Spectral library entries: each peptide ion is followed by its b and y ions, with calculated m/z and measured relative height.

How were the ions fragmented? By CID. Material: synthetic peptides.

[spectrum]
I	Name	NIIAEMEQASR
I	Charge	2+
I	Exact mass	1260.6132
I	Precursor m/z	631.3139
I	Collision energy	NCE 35
M/Z, Relative, annotation
228.134, 0.247, b2
262.151, 0.182, y2
333.188, 0.126, y3
341.218, 0.309, b3
361.169, 0.029, y6(2+)
412.255, 0.162, b4
461.208, 0.177, y8(2+)
461.247, 0.177, y4
517.750, 0.226, y9(2+)
541.298, 0.188, b5
574.292, 0.549, y10(2+)
590.289, 0.373, y5
672.339, 0.202, b6
721.330, 0.284, y6
801.381, 0.187, b7
850.372, 0.398, y7
921.409, 0.811, y8
929.440, 0.157, b8
1000.477, 0.352, b9
1034.494, 1.000, y9
1087.509, 0.165, b10
1147.578, 0.029, y10

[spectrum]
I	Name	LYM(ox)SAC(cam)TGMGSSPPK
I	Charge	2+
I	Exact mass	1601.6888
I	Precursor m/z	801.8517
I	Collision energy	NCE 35
M/Z, Relative, annotation
244.166, 0.038, y2
277.155, 0.024, b2
341.218, 0.532, y3
424.190, 0.105, b3
428.250, 0.132, y4
431.210, 0.014, y9(2+)
511.222, 0.042, b4
511.226, 0.042, y10(2+)
515.282, 0.077, y5
572.304, 0.268, y6
582.259, 0.173, b5
590.260, 0.007, y12(2+)
663.778, 0.691, y13(2+)
703.344, 0.125, y7
742.290, 0.108, b6
745.310, 0.177, y14(2+)
760.366, 0.410, y8
843.338, 0.091, b7
861.413, 0.356, y9
900.359, 0.052, b8
1021.444, 1.000, y10
1031.400, 0.141, b9
1088.421, 0.044, b10
1092.481, 0.271, y11
1175.453, 0.098, b11
1179.513, 0.472, y12
1262.485, 0.347, b12
1326.549, 0.089, y13
1359.538, 0.019, b13
1456.591, 0.004, b14
1489.612, 0.002, y14

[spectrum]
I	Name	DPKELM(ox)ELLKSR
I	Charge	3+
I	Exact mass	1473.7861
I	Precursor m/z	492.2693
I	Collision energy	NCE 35
M/Z, Relative, annotation
171.095, 0.010, b3(2+)
175.119, 0.017, y1
195.627, 0.018, y3(2+)
213.087, 0.033, b2
235.616, 0.001, b4(2+)
252.169, 0.012, y4(2+)
262.151, 0.091, y2
292.158, 0.005, b5(2+)
308.711, 0.224, y5(2+)
341.182, 0.057, b3
365.676, 0.033, b6(2+)
373.232, 0.031, y6(2+)
390.246, 0.236, y3
430.197, 0.059, b7(2+)
446.750, 0.098, y7(2+)
470.225, 0.049, b4
486.739, 0.106, b8(2+)
503.292, 0.535, y8(2+)
503.330, 0.535, y4
543.281, 0.027, b9(2+)
567.813, 1.000, y9(2+)
583.309, 0.021, b5
616.414, 0.092, y5
631.860, 0.464, y10(2+)
680.387, 0.056, y11(2+)
730.344, 0.007, b6
745.457, 0.061, y6
859.387, 0.081, b7
892.492, 0.003, y7
972.471, 0.028, b8
1005.576, 0.002, y8
1085.555, 0.011, b9

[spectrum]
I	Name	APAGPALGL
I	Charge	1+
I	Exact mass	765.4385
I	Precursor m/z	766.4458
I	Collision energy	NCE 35
M/Z, Relative, annotation
240.134, 0.004, b3
297.156, 0.046, b4
302.207, 0.020, y3
373.245, 0.003, y4
394.208, 0.073, b5
465.246, 0.196, b6
470.297, 0.199, y5
527.319, 0.213, y6
578.330, 1.000, b7
598.356, 0.071, y7
635.351, 0.216, b8
695.409, 0.114, y8

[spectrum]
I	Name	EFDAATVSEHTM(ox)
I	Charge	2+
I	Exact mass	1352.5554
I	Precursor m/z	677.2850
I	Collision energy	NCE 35
M/Z, Relative, annotation
267.101, 0.038, y2
277.118, 0.299, b2
360.155, 0.057, y6(2+)
392.145, 0.178, b3
404.160, 0.095, y3
446.197, 0.016, y8(2+)
463.182, 0.188, b4
533.202, 0.123, y4
534.219, 0.283, b5
544.238, 0.064, b10(2+)
594.762, 0.500, b11(2+)
612.764, 0.175, y11(2+)
620.234, 1.000, y5
635.267, 0.259, b6
719.303, 0.302, y6
734.336, 0.233, b7
820.351, 0.722, y7
821.368, 0.319, b8
891.388, 0.440, y8
950.410, 0.022, b9
962.425, 0.137, y9
1077.452, 0.326, y10
1087.469, 0.063, b10
1188.517, 0.625, b11
1224.520, 0.005, y11